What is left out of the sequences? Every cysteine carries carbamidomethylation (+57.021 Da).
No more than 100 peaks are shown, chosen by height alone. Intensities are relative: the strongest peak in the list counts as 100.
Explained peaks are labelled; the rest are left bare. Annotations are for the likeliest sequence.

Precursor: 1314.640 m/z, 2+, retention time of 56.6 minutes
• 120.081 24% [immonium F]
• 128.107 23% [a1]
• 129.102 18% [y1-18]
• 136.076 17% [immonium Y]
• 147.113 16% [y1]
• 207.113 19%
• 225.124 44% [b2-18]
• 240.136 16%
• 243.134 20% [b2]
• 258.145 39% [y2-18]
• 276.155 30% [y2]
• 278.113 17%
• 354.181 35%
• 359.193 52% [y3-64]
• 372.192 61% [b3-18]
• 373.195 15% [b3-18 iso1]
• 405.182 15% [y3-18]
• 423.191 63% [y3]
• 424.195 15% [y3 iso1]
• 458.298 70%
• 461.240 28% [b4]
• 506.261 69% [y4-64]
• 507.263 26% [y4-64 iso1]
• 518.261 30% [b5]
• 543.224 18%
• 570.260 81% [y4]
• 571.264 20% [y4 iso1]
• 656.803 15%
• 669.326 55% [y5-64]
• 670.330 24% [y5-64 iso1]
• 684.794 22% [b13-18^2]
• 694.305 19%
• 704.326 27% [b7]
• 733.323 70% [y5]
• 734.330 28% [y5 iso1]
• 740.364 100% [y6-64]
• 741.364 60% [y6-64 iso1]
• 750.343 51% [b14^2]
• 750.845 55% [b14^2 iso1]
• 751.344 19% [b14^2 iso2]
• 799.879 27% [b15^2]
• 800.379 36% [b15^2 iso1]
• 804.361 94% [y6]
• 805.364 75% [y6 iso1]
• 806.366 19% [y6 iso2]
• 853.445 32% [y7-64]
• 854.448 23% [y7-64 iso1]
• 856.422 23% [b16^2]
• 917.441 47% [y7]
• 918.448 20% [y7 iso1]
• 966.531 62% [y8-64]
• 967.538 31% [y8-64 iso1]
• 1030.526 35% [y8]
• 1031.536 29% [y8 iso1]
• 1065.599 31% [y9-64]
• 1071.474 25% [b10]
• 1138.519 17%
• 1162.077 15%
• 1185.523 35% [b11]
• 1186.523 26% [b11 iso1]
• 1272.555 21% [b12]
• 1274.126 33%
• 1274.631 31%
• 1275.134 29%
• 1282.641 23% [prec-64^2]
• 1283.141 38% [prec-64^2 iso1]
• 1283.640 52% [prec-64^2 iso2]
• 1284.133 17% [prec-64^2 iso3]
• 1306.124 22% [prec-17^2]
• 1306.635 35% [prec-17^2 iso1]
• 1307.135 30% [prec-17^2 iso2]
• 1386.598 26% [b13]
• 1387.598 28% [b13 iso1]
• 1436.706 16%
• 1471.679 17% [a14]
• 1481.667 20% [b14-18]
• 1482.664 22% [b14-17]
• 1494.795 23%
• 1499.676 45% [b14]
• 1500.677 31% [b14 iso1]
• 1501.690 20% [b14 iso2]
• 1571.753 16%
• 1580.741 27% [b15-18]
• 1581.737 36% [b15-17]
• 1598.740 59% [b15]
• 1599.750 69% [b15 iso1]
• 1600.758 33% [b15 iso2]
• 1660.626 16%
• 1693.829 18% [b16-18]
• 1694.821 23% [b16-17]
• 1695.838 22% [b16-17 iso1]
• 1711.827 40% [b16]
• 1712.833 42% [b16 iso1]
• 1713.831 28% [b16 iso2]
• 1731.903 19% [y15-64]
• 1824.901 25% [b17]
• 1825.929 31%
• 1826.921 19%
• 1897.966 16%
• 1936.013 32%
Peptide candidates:
- (ac)-LSFAGADETHNSNLVLIAYFM(ox)EK (30%)
Neutral mass: 2627.265 Da

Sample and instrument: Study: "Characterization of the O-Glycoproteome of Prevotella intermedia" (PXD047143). The sample was sourced from Prevotella intermedia ATCC 25611 = DSM 20706. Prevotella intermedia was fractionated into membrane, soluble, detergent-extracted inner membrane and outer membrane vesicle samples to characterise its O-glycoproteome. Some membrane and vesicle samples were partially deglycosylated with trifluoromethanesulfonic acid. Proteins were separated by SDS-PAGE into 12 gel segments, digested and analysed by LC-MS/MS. Recorded for this sample: strain: ATCC 25611. The protease used was trypsin. Note that the instrument was Orbitrap Fusion Lumos.